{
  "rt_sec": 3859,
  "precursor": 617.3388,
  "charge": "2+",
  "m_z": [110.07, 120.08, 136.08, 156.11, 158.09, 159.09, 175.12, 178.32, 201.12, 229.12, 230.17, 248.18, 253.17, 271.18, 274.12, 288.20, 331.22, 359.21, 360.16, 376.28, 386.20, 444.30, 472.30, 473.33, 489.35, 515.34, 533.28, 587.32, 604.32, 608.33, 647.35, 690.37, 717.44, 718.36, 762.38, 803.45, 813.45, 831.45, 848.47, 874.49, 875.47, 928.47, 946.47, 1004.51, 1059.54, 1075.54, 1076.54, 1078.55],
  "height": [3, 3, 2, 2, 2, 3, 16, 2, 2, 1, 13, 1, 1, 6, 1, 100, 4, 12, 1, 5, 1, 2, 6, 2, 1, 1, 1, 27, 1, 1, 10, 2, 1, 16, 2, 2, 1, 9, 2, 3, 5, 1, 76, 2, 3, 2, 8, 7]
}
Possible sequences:
1. [TMT6plex]-EIDMLDIR - 0.70
2. [TMT6plex]-ELDMLDIR - 0.25
These differ only by I and L, which have the same mass.
Observed mass: 1232.663 Da
Peak labels for the first candidate: {"y1-NH3": 158.09, "y1": 175.12, "internal ID-CO": 201.12, "internal ID": 229.12, "cleaved tag": 230.17, "y2-NH3": 271.18, "y2": 288.20, "a1": 331.22, "b1": 359.21, "internal IDM": 360.16, "y3-NH3": 386.20, "a2": 444.30, "b2": 472.30, "b3": 587.32, "prec-H2O(2+)": 608.33, "y5": 647.35, "a4": 690.37, "b4": 718.36, "y6": 762.38, "a5": 803.45, "b5": 831.45, "y7": 875.47, "b6-H2O": 928.47, "b6": 946.47}

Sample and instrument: The sample comes from Homo sapiens. The sample: material: cultured cells. The proteins underwent trypsin digestion. Measured on Orbitrap Fusion Lumos (HCD).